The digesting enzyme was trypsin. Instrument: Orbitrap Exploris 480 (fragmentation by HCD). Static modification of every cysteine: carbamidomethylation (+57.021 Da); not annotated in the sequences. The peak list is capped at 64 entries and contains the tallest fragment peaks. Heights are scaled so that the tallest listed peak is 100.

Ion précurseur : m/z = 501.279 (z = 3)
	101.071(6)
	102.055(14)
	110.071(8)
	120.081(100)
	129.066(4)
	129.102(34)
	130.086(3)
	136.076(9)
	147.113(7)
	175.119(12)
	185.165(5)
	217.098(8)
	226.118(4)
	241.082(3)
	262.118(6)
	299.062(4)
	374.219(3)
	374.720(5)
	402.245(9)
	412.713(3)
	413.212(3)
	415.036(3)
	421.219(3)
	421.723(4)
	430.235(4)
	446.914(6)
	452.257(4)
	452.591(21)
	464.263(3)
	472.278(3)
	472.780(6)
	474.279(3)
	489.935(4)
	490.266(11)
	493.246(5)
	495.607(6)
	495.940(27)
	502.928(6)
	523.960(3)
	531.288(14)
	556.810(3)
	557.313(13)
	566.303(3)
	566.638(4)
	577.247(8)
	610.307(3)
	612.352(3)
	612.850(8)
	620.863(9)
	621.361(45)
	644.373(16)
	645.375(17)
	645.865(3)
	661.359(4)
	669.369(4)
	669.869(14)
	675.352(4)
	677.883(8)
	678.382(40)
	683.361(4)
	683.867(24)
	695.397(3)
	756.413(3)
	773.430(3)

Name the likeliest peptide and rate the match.
FNKRSPQLENLR
Probability: 99%
Next best: none

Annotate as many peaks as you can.
immonium Q = 101.071; immonium E = 102.055; immonium F = 120.081; y1 = 175.119; b2 = 262.118; y3 = 402.245; b7-NH3(2+) = 421.219; y11(3+) = 452.257; precursor-NH3(3+) = 495.607; y4 = 531.288; y9(2+) = 556.810; y10-NH3(2+) = 612.352; y10(2+) = 620.863; y5 = 644.373; y11-NH3(2+) = 669.369; y11(2+) = 677.883